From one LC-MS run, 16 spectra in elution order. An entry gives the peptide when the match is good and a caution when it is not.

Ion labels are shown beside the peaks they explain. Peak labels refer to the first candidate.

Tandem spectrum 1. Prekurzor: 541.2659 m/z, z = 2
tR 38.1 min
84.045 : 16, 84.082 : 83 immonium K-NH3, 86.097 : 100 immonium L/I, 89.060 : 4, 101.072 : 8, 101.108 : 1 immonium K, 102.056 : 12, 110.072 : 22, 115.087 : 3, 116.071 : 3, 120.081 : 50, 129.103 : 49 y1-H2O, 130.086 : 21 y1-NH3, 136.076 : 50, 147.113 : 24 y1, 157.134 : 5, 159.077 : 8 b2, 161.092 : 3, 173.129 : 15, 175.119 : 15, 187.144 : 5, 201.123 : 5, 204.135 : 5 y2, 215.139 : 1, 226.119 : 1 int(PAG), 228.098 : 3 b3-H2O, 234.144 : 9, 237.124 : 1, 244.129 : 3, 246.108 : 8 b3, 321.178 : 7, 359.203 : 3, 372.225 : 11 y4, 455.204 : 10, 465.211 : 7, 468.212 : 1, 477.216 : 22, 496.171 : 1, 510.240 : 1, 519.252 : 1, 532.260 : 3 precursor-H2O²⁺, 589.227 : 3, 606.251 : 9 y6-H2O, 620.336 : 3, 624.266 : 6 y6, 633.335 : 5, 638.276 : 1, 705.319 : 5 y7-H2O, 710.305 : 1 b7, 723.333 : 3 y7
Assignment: TGSIVDVPAGK + a calcium ion in place of two protons (+37.947 Da) (site open)
Posterior probability: 90%

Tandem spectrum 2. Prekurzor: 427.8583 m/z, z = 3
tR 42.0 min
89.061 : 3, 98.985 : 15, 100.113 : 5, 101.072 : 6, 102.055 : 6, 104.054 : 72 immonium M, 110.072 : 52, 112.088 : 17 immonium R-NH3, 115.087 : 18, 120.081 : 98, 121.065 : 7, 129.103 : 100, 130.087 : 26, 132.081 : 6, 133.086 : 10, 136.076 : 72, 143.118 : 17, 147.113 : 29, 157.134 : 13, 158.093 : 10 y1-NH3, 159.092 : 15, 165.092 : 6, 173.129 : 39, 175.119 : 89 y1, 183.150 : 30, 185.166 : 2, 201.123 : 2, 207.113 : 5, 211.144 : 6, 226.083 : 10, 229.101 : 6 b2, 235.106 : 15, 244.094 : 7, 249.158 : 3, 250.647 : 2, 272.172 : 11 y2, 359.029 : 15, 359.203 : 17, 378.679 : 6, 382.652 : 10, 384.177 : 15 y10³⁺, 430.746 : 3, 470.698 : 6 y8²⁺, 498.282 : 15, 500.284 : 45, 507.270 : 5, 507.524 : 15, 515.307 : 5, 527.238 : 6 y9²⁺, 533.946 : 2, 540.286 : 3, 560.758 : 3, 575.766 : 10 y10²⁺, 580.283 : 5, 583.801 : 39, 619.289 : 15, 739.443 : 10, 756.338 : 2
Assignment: MPISSDLNNPR plus a calcium ion in place of two protons (+37.947 Da), site not determined
Posterior probability: 65%

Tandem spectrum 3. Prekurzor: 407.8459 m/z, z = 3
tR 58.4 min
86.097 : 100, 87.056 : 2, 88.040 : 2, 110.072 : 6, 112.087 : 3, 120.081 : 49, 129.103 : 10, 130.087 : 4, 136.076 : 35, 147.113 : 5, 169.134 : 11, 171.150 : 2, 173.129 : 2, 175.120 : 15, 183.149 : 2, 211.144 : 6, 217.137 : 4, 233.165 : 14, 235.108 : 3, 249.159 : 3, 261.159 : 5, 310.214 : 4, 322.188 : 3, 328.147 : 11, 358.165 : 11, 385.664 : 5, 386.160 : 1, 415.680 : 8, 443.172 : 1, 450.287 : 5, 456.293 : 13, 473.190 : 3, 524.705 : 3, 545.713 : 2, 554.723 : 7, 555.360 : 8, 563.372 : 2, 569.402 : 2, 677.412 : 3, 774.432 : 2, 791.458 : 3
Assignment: unknown

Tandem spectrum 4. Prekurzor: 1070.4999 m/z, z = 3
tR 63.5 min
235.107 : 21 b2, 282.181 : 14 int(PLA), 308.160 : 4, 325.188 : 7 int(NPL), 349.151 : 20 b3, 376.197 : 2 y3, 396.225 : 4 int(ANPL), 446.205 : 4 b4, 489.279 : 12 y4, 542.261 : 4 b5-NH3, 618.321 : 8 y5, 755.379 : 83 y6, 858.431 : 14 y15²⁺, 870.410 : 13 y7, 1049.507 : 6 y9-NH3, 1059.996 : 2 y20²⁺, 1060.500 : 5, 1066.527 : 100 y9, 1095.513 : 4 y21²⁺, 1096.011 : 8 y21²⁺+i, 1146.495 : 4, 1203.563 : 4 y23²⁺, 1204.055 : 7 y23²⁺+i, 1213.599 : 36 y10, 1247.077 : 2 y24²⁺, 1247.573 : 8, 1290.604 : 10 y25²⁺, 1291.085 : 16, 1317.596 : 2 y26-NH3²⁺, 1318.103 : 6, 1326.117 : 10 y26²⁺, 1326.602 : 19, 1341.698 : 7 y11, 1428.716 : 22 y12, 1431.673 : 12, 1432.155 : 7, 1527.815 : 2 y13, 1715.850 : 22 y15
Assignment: YANPLASSSEAGSSGN(deam)GMVSKFPVDHEINSR
Posterior probability: 98%
Calculated monoisotopic mass: 3208.4731 Da
Explained intensity: 85%

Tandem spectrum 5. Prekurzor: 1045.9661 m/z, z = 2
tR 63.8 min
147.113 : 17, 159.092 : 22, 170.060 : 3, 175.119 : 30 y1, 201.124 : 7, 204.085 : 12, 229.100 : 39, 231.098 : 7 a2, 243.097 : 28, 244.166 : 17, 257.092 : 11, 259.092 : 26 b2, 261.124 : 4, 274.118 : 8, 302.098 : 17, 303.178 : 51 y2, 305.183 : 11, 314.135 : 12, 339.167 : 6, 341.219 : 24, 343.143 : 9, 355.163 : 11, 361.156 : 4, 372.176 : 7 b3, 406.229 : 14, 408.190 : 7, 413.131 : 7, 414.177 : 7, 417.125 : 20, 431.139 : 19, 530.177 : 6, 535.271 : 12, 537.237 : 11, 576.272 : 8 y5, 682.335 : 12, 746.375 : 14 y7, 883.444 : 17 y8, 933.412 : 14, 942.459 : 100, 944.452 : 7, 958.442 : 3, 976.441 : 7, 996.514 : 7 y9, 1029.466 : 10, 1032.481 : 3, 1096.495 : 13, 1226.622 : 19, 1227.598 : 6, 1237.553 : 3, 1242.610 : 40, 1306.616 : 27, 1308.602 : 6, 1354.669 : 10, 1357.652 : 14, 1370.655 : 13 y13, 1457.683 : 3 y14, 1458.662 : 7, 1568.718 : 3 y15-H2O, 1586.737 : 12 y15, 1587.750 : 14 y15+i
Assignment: EELMESGMADLHAVSADQR selected as M+2
Posterior probability: 90%
Calculated monoisotopic mass: 2087.9252 Da
Explained intensity: 24%

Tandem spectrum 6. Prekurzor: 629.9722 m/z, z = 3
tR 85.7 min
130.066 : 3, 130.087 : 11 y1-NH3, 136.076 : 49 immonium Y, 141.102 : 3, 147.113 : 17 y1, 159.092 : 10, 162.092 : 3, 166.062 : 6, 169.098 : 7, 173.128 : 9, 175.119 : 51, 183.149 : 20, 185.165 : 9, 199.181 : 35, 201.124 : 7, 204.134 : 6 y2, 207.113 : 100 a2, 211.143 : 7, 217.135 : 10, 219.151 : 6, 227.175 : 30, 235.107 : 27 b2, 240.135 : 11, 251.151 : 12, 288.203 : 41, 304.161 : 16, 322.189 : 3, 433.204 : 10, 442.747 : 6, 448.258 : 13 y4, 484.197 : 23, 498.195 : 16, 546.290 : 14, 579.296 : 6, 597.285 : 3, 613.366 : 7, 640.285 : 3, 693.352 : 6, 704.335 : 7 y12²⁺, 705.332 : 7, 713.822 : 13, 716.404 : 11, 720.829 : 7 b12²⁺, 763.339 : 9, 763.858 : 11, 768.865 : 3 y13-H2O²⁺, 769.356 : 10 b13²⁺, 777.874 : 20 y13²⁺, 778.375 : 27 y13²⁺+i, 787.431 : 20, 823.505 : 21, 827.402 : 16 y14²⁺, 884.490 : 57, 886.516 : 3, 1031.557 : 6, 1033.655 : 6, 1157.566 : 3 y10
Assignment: SFVFSYPEAFVKPFGK and a calcium ion in place of two protons (+37.947 Da), position not fixed by the fragments
Posterior probability: 90%

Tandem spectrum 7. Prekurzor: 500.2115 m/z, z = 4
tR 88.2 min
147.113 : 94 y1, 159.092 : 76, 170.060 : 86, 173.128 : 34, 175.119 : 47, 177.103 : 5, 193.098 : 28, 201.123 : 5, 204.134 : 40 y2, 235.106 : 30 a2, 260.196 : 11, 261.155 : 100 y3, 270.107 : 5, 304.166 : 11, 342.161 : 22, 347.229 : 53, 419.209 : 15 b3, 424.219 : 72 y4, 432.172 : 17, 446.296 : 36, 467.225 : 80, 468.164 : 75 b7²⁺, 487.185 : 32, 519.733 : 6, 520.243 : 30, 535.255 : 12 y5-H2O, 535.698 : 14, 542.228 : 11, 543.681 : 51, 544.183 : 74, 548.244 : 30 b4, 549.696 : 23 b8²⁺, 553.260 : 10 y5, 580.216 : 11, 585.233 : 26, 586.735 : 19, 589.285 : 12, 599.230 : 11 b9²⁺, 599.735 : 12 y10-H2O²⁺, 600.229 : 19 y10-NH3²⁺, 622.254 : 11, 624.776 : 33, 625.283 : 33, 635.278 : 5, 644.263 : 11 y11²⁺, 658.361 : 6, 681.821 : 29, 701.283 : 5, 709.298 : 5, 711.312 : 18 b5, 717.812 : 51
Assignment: DFREYADYVFTEYGGK + a calcium ion in place of two protons (+37.947 Da) (site open)
Posterior probability: 90%

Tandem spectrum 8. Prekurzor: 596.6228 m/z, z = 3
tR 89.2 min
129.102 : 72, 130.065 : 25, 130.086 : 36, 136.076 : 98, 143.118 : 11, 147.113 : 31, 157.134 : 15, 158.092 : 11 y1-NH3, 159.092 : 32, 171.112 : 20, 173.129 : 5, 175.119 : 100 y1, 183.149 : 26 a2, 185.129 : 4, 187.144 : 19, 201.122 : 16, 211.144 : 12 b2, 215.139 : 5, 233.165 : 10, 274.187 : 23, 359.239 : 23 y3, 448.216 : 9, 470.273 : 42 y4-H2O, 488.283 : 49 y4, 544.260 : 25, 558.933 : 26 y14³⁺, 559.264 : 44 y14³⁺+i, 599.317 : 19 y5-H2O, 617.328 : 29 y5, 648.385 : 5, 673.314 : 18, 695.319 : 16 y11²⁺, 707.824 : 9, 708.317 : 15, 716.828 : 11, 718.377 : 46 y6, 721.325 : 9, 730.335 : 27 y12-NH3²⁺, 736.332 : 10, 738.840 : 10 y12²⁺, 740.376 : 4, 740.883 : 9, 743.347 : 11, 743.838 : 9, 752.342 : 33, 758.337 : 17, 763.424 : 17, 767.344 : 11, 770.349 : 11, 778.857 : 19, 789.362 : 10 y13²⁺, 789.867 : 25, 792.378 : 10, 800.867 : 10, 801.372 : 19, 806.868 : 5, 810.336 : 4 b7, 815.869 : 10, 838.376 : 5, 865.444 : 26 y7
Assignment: LPTSPEFLFTEEALR with a calcium ion in place of two protons (+37.947 Da) (unlocalised)
Posterior probability: 90%

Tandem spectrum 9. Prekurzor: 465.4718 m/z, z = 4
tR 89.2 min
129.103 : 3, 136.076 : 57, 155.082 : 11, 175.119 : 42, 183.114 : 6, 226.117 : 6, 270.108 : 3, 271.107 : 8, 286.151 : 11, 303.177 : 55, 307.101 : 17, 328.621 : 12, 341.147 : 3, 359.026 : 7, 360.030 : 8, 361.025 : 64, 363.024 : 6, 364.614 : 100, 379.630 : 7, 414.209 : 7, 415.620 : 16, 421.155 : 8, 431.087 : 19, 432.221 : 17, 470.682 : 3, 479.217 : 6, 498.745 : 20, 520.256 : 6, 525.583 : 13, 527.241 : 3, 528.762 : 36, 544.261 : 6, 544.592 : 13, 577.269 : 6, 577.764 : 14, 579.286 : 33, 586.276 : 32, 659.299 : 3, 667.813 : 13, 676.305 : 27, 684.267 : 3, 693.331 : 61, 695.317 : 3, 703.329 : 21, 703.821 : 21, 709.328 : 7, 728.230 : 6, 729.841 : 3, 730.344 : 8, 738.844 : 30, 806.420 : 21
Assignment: unidentified

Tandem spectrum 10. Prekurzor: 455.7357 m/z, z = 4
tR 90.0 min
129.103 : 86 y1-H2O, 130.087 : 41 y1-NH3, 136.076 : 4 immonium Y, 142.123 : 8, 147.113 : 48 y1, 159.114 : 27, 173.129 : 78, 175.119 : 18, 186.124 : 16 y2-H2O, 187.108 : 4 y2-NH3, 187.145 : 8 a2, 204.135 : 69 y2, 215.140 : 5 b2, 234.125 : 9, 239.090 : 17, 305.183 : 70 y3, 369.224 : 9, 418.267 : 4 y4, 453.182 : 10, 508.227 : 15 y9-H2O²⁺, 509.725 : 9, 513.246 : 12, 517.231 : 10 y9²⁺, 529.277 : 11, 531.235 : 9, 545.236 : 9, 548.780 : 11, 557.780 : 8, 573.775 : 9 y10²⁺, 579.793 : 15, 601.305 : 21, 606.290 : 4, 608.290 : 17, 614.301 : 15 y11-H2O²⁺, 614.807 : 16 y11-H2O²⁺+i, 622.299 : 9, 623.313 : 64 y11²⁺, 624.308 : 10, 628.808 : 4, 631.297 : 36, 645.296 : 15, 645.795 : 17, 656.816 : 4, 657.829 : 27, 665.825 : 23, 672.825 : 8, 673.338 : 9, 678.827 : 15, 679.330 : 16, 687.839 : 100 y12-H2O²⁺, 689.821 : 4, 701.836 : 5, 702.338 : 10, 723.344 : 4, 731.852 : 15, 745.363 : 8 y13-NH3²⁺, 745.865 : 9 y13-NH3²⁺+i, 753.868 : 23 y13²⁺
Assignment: LTVNFVLPYTSELTGK with a potassium ion in place of a proton (+37.956 Da) (unlocalised)
Posterior probability: 90%

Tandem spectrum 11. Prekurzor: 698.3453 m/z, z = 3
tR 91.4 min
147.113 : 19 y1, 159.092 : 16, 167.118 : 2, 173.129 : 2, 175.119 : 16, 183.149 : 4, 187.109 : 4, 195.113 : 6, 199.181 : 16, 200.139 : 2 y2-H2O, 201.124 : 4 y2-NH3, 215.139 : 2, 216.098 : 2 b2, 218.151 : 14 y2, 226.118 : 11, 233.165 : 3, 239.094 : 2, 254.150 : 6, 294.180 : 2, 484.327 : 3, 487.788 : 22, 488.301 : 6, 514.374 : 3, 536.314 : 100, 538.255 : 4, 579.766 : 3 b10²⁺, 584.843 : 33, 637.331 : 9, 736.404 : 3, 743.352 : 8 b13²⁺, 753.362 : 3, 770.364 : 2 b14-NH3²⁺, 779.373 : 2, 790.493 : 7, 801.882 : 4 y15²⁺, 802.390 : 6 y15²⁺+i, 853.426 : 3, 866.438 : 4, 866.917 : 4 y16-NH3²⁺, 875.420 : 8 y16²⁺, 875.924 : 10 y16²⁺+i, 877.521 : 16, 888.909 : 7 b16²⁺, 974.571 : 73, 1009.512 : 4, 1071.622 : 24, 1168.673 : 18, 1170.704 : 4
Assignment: TNKFTSAIQEIVDAYGVAK, carrying a calcium ion in place of two protons (+37.947 Da) at an undetermined site
Posterior probability: 40%

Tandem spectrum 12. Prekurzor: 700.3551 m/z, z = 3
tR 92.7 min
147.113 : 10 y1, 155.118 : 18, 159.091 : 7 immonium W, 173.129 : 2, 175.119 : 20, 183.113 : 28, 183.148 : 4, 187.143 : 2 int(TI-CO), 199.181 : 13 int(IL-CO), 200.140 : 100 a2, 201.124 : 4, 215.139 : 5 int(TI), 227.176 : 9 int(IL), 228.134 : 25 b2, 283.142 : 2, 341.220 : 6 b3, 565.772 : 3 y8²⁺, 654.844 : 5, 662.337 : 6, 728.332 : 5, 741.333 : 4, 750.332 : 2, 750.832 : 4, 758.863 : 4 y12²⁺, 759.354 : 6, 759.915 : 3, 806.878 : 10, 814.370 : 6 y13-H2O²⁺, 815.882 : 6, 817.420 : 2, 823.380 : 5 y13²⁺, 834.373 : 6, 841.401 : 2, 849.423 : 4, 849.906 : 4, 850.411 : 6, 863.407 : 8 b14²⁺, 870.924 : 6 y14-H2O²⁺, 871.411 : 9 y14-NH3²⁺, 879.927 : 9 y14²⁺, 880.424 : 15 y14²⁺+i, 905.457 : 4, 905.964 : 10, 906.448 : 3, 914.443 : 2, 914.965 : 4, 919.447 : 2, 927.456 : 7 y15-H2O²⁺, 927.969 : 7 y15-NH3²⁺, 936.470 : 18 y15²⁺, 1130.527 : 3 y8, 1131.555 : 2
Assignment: NILLETIGDKFEQWNLK plus a calcium ion in place of two protons (+37.947 Da), site not determined
Posterior probability: 40%

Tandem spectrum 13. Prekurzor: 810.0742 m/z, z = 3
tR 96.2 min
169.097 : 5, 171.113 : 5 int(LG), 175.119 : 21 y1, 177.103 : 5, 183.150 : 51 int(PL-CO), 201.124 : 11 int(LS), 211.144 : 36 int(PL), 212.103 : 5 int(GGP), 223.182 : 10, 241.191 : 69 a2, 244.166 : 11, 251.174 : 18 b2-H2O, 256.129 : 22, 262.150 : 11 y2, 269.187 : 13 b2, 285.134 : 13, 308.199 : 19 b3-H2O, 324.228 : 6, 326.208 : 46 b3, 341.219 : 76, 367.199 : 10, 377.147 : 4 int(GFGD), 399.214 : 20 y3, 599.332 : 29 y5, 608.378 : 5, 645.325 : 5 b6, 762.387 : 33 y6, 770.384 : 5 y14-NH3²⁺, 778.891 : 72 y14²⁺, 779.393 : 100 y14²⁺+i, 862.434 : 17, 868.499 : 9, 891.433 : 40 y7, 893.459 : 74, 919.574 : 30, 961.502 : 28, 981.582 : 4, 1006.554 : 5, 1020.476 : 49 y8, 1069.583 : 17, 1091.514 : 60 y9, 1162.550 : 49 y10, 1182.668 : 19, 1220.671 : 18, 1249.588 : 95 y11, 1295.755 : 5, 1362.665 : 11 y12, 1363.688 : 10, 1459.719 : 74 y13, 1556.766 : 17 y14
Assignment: (ac)-LLGFGDLGGPPLSAAEEYSLHSR
Posterior probability: 85%
Calculated monoisotopic mass: 2427.2070 Da
Explained intensity: 71%

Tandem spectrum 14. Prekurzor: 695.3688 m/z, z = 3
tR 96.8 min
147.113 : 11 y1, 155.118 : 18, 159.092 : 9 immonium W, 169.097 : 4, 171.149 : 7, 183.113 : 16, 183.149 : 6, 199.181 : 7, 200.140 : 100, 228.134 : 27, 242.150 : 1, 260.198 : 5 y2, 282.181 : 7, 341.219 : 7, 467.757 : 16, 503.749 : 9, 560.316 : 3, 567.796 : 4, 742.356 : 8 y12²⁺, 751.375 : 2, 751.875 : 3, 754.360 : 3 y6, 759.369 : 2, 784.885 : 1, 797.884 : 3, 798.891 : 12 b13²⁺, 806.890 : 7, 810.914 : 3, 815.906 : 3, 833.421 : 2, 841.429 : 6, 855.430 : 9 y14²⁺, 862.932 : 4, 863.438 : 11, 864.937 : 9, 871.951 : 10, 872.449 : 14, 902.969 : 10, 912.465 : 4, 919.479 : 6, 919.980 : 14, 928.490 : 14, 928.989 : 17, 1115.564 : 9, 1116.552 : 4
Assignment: KFVLLLDDLWSEVDLIK, carrying a calcium ion in place of two protons (+37.947 Da) at an undetermined site
Posterior probability: 30%

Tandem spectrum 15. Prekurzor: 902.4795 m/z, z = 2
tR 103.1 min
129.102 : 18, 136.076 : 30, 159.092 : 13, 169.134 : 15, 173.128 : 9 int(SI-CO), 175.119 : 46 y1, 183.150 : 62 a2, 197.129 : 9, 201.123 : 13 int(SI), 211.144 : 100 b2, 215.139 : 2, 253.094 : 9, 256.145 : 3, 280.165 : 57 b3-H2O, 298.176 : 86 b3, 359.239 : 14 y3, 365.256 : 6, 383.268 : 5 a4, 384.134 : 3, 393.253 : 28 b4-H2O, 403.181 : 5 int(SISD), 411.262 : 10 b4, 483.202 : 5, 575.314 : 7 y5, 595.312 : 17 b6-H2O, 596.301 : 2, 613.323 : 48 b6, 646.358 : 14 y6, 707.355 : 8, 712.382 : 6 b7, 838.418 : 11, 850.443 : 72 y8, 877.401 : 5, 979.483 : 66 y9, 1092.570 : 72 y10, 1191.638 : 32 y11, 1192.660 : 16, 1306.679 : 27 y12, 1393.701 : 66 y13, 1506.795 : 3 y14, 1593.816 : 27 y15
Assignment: (+26)-IASISDVIEGFASEALR
Posterior probability: 85%
Calculated monoisotopic mass: 1802.9414 Da
Explained intensity: 85%

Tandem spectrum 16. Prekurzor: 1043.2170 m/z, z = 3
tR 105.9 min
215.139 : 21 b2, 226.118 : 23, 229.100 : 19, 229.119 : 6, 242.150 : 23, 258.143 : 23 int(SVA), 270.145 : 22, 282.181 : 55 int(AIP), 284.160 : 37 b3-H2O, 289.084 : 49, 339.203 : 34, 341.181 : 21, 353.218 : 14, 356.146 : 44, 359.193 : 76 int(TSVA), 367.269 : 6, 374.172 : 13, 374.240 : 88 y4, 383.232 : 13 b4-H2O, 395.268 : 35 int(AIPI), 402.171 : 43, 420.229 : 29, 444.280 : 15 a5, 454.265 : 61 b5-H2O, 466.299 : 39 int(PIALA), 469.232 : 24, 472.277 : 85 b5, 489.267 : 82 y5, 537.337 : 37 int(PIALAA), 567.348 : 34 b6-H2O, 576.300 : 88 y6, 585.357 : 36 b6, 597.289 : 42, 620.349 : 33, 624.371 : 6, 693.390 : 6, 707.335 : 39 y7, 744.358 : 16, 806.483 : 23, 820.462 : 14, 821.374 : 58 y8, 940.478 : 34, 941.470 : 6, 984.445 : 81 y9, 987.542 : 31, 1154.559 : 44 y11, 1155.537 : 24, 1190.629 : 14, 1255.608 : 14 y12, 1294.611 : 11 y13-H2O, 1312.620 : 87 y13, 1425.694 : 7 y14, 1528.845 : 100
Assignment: ITSVAIPIALAASSLYMIGTGIYNMSN(deam)GIGK
Posterior probability: 90%
Calculated monoisotopic mass: 3126.6345 Da
Explained intensity: 62%

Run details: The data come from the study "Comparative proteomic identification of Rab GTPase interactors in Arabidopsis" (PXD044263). The sample material stems from Arabidopsis thaliana. Sample details: strain: Col-0; material: roots; treatment: naphthyl acetic acid; dose: 5 µM; time: 3 days after treatment (17 days growth); medium: 0.3x Murashige and Skoog, 1% sucrose, liquid; extract: anti-GFP co-immunoprecipitation of crosslinked microsomes. Digest: trypsin. Data acquired on Q Exactive.